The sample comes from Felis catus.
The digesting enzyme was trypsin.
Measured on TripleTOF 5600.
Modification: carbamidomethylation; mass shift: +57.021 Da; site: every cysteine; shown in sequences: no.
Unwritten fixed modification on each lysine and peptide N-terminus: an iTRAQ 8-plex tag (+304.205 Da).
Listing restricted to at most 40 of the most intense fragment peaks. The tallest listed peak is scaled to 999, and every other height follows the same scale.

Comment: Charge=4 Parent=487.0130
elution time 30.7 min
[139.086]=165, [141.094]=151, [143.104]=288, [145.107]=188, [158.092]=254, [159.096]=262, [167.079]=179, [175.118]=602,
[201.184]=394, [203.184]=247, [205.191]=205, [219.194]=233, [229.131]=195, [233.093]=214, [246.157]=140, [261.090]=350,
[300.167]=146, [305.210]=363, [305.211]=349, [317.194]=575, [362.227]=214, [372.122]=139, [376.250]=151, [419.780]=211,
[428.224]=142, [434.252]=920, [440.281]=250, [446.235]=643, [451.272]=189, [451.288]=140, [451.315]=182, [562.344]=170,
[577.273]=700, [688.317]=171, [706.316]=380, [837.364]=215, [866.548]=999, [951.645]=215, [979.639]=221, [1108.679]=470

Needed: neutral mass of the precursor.
Result 1944.023 Da; calc: (m/z − 1.00728) × 4.

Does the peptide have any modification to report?
No, there is none to report.

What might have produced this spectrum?
EKLEMEMEAAR - very strong

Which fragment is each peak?
b2+ at 866.548; b1+ at 434.252; y5+ at 577.273; y4+ at 446.235; y1+ at 175.118; y3+ at 317.194; b4+ at 1108.679; y6+ at 706.316; int(EM) at 261.090; whole tag at 305.211; y1-NH3+ at 158.092; b3+ at 979.639; y7+ at 837.364; a3+ at 951.645; int(EM-CO) at 233.093; y2-NH3+ at 229.131; y6-H2O+ at 688.317; y3-NH3+ at 300.167; y4-H2O+ at 428.224; y2+ at 246.157

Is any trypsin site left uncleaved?
Missed cleavages: 1; C-terminal to K2.